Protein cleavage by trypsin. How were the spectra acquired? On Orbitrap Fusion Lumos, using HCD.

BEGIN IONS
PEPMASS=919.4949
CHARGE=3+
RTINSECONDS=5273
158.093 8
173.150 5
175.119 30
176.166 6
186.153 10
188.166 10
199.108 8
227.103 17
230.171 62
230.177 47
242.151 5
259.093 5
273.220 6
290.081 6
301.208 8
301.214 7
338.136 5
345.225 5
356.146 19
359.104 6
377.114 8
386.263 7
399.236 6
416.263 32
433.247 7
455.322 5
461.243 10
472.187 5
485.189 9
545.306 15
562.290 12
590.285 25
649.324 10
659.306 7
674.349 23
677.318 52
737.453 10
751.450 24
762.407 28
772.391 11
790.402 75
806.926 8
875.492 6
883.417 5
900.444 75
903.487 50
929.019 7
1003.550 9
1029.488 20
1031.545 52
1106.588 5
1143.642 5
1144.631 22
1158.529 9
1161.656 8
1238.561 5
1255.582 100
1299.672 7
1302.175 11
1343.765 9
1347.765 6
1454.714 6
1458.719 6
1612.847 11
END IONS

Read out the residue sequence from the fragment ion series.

Precursor (3+) at m/z 919.4949: neutral mass 2755.463 Da.

y ladder as read from the C-terminus, with water plus a proton (19.018) as the base:
y1 175.119: +156.101 = R
y3 345.225: +170.106 = possibly A + V, or G + L/I
y4 416.263: +71.038 = A
y5 545.306: +129.043 = E
y6 674.349: +129.043 = E
y8 900.444: +226.095 = possibly E + P
y9 1029.488: +129.044 = E
y10 1158.529: +129.041 = E
y11 1255.582: +97.053 = P
y12 1612.847: +357.265 = K(+229.16)
From the final y ion to the whole peptide (MH+): 1143.62 = an open gap

Stepping through the b ions from the N-terminus, beginning from a proton (1.007):
b1 301.208: +300.201 = A with the terminal +229.16
b2 461.243: +160.035 = C(+57.02)
b3 590.285: +129.042 = E
b4 677.318: +87.033 = S
b5 790.402: +113.084 = L/I
b6 903.487: +113.085 = L/I
b7 1031.545: +128.058 = Q
b8 1144.631: +113.086 = L/I

Putting the steps together: [+229.1629]-AC[+57.0215]ESLLQLK[+229.1629]PEE[226.095 Da]EEA[170.106 Da]R. This is not a full sequence. Leu and Ile weigh the same, so both are written L.

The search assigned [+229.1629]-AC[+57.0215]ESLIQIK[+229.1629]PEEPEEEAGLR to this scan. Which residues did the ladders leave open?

PE accounts for the 226.095 gap (calc. 226.095).
GL accounts for the 170.106 gap (calc. 170.106).
The peptide's calculated mass is 2755.447 Da.

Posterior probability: 0.99
Peaks accounted for:
1255.58  y11
900.44  y8
790.40  b5
230.17  intact tag
1031.55  b7
677.32  b4
903.49  b6
416.26  y4
175.12  y1
762.41  a5
590.29  b3
751.45  b9 2+
674.35  y6
1144.63  b8
1029.49  y9
356.15  int PEE
227.10  int PE
545.31  y5
562.29  a3
772.39  b5-H2O
1612.85  y12
461.24  b2
649.32  a4
485.19  int EEPE
1158.53  y10
1003.55  a7
158.09  y1-NH3
199.11  int PE-CO
806.93  y12 2+
301.21  b1
377.11  int C[+57.0215]ES
659.31  b4-H2O
433.25  a2
929.02  b12 2+
290.08  int C[+57.0215]E
875.49  a6
359.10  int C[+57.0215]ES-H2O
399.24  y4-NH3
1106.59  b15 2+
259.09  int EE
242.15  int IQ
338.14  int PEE-H2O
883.42  y8-NH3
345.23  y3
1238.56  y11-NH3
455.32  int K[+229.1629]P